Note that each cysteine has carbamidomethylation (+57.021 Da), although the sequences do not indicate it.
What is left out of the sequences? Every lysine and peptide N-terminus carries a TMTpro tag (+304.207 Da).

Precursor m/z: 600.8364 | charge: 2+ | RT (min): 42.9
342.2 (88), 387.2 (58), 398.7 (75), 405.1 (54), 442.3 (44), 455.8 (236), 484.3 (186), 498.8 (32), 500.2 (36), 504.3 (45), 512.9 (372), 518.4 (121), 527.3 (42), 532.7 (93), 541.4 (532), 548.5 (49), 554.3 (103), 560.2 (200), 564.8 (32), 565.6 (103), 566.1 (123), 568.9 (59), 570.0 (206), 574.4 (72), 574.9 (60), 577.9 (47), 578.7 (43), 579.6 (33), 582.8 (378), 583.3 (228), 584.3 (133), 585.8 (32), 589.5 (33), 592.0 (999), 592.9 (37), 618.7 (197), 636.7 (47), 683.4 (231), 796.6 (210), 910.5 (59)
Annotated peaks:
y5-18: 387.2
y5: 405.1
b1: 442.3
b6^2: 455.8
b7^2: 484.3
y6-18: 500.2
b8^2: 512.9
y6: 518.4
b9^2: 541.4
b3: 584.3
parent-18^2: 592.0
b4: 683.4
b5: 796.6
b6: 910.5
Candidate sequences: {"HAAVLNGGGT": "99%"}
Mods: only the fixed ones; Mass error: -0.1 ppm; Share of listed intensity explained: 57%; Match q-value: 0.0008; Observed mass: 1199.658 Da; Cleavage: one end was not made by the enzyme; Residues whose order the peaks leave open: none

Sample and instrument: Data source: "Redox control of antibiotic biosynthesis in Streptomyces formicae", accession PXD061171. The sample comes from Streptomyces formicae. Sample conditions: material: whole-cell biomass; medium: SFM agar; time: 5 days growth. The digest was prepared with trypsin. For these measurements the instrument was Orbitrap Eclipse and fragmentation was done by CID. Fragment tolerance: 0.5 m/z.